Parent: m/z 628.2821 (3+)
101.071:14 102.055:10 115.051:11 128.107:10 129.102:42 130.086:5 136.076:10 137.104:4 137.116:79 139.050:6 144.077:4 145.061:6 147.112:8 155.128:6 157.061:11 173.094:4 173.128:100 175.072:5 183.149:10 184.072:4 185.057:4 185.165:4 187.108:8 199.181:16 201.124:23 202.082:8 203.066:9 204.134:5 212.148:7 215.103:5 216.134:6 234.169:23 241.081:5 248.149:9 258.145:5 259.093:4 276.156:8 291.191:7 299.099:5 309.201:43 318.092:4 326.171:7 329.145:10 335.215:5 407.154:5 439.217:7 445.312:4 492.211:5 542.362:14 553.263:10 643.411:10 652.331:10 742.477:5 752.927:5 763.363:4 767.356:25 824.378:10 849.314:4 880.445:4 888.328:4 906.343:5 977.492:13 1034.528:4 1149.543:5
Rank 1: GGSDDSSKD(+57.02)PIDVNYEK (prob. 0.65) or GGSDD(+57.02)SSKDPIDVNYEK (prob. 0.05)
The peaks do not settle the modification site.
Precursor neutral mass: 1881.824 Da
Peak labels for the leading candidate: y1 = 147.112, y2 = 276.156, y3 = 439.217, y4 = 553.263, y5 = 652.331, y6 = 767.356, y7 = 880.445, y8 = 977.492, y9 = 1149.543, b2 = 115.051, b3 = 202.082, b9 = 906.343, y1-H2O = 129.102, y1-NH3 = 130.086, y2-H2O = 258.145, b3-H2O = 184.072, b4-H2O = 299.099, b9-H2O = 888.328, int. SDD = 318.092, int. PID = 326.171, int. DVN = 329.145, int. NYE = 407.154, int. DVNY = 492.211, Imm-E = 102.055, Imm-Y = 136.076

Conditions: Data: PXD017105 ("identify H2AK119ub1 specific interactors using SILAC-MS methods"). The sample was prepared from Homo sapiens. Recorded for this sample: strain: HEK293T; material: nuclear extract pull-down; extract: mononucleosome pull-down, in-gel digest; bait: H2AK119ub1 mononucleosome and unmodified H2A mononucleosome mixed. Proteins were digested with trypsin. The spectra come from Q Exactive, and fragmentation was by HCD.